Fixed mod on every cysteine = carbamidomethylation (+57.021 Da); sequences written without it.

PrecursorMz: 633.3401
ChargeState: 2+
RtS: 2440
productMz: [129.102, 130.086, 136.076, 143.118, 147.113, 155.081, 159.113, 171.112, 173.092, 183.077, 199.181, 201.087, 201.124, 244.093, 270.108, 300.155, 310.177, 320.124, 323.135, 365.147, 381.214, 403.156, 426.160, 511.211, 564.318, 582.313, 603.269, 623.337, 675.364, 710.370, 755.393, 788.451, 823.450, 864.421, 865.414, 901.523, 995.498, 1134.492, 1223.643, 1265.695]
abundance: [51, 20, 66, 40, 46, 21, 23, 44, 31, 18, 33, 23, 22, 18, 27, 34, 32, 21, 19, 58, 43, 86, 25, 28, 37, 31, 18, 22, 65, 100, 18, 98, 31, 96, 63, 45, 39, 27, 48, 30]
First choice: SNYLITEQGIK (90%)
Chemical formula: C56H92N14O19
Matched intensity: 28%
Bond coverage: 4 of 10
From protein: F-actin-capping protein subunit alpha (CAP01, Q5A893)
Location: 163-173
Precursor neutral mass: 1264.666 Da
Order not fixed by the main ion series: S1-Y3, T6-I10
Peak identities: 129.10 [y1-H2O]; 130.09 [y1-NH3]; 136.08 [Y immonium]; 147.11 [y1]; 365.15 [b3]; 675.36 [y6]; 788.45 [y7]; 901.52 [y8]

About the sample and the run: The specimen is from Candida albicans. Experimental condition: strain: T0; genotype: wild type; material: cells; medium: YPD; time: exponential phase (OD 1.0-1.5). Digestion of the proteins employed trypsin. MS/MS acquired on Q Exactive.